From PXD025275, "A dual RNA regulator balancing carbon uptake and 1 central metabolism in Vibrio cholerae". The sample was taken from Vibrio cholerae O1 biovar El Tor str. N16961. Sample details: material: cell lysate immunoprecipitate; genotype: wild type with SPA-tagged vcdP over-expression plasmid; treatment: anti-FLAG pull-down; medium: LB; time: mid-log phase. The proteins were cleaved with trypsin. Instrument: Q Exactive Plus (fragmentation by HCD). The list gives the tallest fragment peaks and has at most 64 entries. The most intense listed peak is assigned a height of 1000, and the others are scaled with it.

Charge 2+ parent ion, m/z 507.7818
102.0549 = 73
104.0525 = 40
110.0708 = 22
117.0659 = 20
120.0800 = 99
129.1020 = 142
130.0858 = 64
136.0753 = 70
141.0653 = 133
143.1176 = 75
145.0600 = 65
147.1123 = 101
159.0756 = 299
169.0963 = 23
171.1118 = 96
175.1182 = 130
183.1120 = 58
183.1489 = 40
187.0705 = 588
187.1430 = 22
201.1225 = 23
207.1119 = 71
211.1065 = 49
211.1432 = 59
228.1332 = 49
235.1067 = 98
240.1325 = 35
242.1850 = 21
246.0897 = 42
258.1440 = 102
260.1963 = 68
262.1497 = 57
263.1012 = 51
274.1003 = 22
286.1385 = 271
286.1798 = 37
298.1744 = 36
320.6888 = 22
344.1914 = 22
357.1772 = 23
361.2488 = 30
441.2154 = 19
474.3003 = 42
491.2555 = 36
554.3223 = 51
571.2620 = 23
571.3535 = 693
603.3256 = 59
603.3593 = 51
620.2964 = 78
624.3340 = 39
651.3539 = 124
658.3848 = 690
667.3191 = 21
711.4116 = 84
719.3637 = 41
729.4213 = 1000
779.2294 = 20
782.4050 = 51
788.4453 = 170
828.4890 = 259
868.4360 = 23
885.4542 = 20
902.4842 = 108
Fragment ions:
102.0549: immonium E
143.1176: int. VA-28
159.0756: a2
171.1118: int. VA
175.1182: y1
183.1489: int. PL-28
187.0705: b2
211.1432: int. PL
258.1440: a3
262.1497: y2
286.1385: b3
286.1798: y5^2+
298.1744: int. SPL
320.6888: y6-18^2+
344.1914: y3-17
357.1772: b4
474.3003: y4
554.3223: y5-17
571.3535: y5
658.3848: y6
711.4116: y7-18
729.4213: y7
828.4890: y8
Likeliest peptide: GEVASPLVSR
How sure: very strong
Modified residues: none
Formula: C43H75N13O15
Theoretical neutral mass: 1013.5506 Da
Error: -1.5 ppm
Explained intensity: 67%
Bonds covered: 7 of 9
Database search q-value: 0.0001
Protein's organism: Vibrio cholerae